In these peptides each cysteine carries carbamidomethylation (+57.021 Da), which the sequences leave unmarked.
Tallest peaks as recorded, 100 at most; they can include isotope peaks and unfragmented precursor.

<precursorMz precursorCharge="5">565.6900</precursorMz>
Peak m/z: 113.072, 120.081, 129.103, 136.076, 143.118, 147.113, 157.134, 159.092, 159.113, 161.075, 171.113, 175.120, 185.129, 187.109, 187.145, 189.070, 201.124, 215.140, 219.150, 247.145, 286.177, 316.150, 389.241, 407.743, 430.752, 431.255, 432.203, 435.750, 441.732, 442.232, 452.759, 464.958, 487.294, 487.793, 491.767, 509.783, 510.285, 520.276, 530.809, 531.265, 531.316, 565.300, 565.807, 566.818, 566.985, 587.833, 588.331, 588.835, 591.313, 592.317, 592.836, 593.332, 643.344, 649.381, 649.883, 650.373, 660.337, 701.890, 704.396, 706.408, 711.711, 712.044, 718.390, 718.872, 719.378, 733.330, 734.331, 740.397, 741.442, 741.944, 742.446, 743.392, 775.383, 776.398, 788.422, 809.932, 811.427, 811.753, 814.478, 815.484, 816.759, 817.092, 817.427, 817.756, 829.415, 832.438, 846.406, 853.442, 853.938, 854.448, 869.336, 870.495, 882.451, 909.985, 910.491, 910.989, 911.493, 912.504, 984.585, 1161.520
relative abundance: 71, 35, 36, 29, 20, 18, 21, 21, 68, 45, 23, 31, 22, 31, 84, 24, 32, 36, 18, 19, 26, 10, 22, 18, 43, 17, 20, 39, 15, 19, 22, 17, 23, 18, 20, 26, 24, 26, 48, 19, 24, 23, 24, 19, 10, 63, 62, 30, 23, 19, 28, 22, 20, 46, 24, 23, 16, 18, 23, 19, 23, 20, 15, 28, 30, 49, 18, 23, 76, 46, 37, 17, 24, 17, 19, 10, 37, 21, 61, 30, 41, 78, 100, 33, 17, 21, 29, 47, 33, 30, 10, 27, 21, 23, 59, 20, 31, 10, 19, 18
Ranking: {"[Carbamyl]-M[Oxidation]SVSDLADKLSTDDLNSLIAHAHRR": 0.90}
Calculated monoisotopic mass: 2823.3934 Da
Precursor mass error: +7.2 ppm
Organism: Homo sapiens
Order taken from the database: M1-V3, S4-L6, A7-K9, T12-D13, D14-L15, I19-R24
Fragment ions: y22^3+ iso2 = 817.427, y22^3+ iso1 = 817.092, y10^2+ = 587.833, y10^2+ iso1 = 588.331, y9^2+ = 530.809, y15^2+ = 853.442, y7^2+ = 430.752, y22^3+ = 816.759, y15^2+ iso1 = 853.938, y22^3+ iso3 = 817.756, y1 = 175.120, y10^2+ iso2 = 588.835, y16^2+ = 909.985, y19^3+ = 711.711, y8^2+ = 487.294, y19^3+ iso1 = 712.044, y8^2+ iso1 = 487.793, y12^2+ = 701.890, y7^2+ iso1 = 431.255, y14^2+ = 809.932

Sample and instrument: The sample derives from Homo sapiens. Precursors were fragmented using HCD.